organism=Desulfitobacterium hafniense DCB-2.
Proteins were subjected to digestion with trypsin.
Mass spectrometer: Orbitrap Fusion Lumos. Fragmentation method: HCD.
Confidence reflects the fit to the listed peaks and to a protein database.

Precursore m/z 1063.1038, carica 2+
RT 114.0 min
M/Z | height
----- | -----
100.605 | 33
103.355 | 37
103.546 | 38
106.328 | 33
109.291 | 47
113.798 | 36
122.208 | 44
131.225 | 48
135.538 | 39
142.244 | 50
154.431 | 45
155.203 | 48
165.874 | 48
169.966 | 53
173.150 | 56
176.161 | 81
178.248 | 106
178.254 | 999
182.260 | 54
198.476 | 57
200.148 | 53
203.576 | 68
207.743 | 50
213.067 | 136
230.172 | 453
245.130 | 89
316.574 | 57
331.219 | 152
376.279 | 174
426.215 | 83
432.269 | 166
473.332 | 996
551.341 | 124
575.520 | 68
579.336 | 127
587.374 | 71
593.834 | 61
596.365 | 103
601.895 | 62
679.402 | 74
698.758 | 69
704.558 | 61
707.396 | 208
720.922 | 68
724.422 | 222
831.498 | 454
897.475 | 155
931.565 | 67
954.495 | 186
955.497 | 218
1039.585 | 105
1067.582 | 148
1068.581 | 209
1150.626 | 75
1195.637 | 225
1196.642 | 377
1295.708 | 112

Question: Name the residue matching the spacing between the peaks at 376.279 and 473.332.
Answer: Peak-to-peak difference 97.053; matches proline (P), residue mass 97.053.

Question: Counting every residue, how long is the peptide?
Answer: The peptide is 14 residues long.

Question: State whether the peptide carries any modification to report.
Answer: Yes: a TMT 6/10/11-plex tag on the N-terminus, oxidation to kynurenine on W5 and a TMT 6/10/11-plex tag on K14.

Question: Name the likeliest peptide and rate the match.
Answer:
1) (tmt)-TTFQW(kyn)GIQVPFNPK(tmt): 0.90

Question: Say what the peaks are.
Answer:
| m/z | ion |
|---|---|
| 230.172 | cleaved tag |
| 331.219 | b1 |
| 376.279 | y1 |
| 432.269 | b2 |
| 473.332 | y2 |
| 551.341 | a3 |
| 579.336 | b3 |
| 587.374 | y3 |
| 679.402 | a4 |
| 707.396 | b4 |
| 831.498 | y5 |
| 897.475 | b5 |
| 954.495 | b6 |
| 955.497 | b6 isotope |
| 1039.585 | a7 |
| 1067.582 | b7 |
| 1195.637 | b8 |

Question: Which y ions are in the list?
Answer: y1, y2, y3 and y5.

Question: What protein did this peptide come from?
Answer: Methionine--tRNA ligase (metG, B8FY31), residues 206 to 219.

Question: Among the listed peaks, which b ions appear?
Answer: b1, b2, b3, b4, b5, b6, b7 and b8.

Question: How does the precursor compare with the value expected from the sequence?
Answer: A theoretical m/z of 1063.0960 puts the error at +7.4 ppm.